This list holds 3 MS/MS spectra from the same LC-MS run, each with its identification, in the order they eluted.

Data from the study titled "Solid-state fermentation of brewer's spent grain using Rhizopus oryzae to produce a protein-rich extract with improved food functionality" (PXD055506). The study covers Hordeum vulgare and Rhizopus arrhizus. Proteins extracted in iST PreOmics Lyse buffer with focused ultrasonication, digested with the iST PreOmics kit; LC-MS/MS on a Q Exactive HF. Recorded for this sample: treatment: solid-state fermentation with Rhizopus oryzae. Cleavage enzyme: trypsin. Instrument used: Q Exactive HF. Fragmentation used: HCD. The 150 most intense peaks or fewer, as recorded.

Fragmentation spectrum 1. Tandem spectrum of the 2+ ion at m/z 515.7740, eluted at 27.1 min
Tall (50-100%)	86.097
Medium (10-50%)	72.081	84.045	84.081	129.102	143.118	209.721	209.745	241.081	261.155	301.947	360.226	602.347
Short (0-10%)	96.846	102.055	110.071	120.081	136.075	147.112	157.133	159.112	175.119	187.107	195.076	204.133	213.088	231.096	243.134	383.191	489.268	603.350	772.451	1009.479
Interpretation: EEGILEVGGK (prob. 0.99)
Cleavages seen: 7 of 9
Matched peaks: 147.112 (y1) | 204.133 (y2) | 261.155 (y3) | 360.226 (y4) | 489.268 (y5) | 602.347 (y6) | 772.451 (y8) | 129.102 (y1-H2O) | 187.107 (y2-NH3) | 241.081 (b2-H2O) | 102.055 (a1) | 231.096 (a2) | 243.134 (internal LE) | 72.081 (imm V) | 84.045 (imm E-H2O) | 84.081 (imm K-NH3) | 86.097 (imm L/I) | 603.350 (y6 isotope)

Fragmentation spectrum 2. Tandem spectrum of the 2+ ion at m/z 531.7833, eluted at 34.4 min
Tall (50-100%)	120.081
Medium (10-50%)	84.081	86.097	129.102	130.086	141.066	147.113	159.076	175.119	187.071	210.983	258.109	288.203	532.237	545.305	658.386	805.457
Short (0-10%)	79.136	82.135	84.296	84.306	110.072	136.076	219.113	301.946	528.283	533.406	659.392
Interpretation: ADAFLQEIR (prob. 0.95)
Cleavages seen: 6 of 8
Matched peaks: 175.119 (y1) | 288.203 (y2) | 545.305 (y4) | 658.386 (y5) | 805.457 (y6) | 187.071 (b2) | 258.109 (b3) | 528.283 (y4-NH3) | 159.076 (a2) | 219.113 (internal AF) | 86.097 (imm L/I) | 120.081 (imm F) | 659.392 (y5 isotope)

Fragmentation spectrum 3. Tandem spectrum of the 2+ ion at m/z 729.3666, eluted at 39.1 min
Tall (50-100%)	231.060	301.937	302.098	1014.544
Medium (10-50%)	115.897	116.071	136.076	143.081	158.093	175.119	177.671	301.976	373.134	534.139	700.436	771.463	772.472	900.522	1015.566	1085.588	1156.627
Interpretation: DDAAANEAALELVR (prob. 0.99)
Cleavages seen: 8 of 13
Matched peaks: 175.119 (y1) | 700.436 (y6) | 771.463 (y7) | 900.522 (y8) | 1014.544 (y9) | 1085.588 (y10) | 1156.627 (y11) | 231.060 (b2) | 302.098 (b3) | 373.134 (b4) | 158.093 (y1-NH3) | 143.081 (internal AA) | 772.472 (y7 isotope)